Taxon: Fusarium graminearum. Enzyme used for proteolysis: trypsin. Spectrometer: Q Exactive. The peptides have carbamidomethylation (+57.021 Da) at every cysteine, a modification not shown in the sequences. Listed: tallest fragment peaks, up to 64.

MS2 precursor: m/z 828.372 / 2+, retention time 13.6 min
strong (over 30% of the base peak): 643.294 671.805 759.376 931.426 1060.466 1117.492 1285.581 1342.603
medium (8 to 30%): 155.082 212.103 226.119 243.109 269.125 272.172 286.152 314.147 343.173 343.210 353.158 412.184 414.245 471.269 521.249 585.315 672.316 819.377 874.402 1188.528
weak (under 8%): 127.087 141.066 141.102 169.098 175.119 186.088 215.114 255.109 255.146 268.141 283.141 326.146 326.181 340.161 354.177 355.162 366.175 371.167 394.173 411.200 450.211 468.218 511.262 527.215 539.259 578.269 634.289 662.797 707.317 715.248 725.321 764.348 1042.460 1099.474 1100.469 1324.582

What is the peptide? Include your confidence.
GAGGAGPAGEGDSSNGAAPR (0.99)

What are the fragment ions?
175.119,y1
272.172,y2
343.210,y3
414.245,y4
471.269,y5
585.315,y6
759.376,y8
874.402,y9
931.426,y10
1060.466,y11
1117.492,y12
1188.528,y13
1285.581,y14
643.294,y14²⁺
1342.603,y15
671.805,y15²⁺
707.317,y16²⁺
764.348,y18²⁺
186.088,b3
243.109,b4
314.147,b5
371.167,b6
468.218,b7
539.259,b8
725.321,b10
255.146,y2-NH3
326.181,y3-NH3
1042.460,y11-H2O
1099.474,y12-H2O
1100.469,y12-NH3
634.289,y14-H2O²⁺
1324.582,y15-H2O
662.797,y15-H2O²⁺
353.158,b6-H2O
450.211,b7-H2O
521.249,b8-H2O
578.269,b9-H2O
215.114,a4
286.152,a5
343.173,a6
511.262,a8
819.377,parent-H2O²⁺
127.087,internal GP-CO
141.102,internal PA-CO
155.082,internal GP
169.098,internal PA
226.119,internal AGP
283.141,internal GAGP
355.162,internal PAGE
412.184,internal PAGEG
527.215,internal PAGEGD

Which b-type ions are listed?
b3, b4, b5, b6, b7, b8 and b10.

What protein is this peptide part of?
Vacuolar protein sorting-associated protein 74 (FUG_LOCUS356339, A0A4U9FDY5, Gibberella zeae), residues 55 to 74.

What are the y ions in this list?
y1, y2, y3, y4, y5, y6, y8, y9, y10, y11, y12, y13, y14, y15, y16 and y18.

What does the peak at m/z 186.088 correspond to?
m/z: 186.088 | Ion: b3 | Description: the first 3 residues (GAG), charge 1+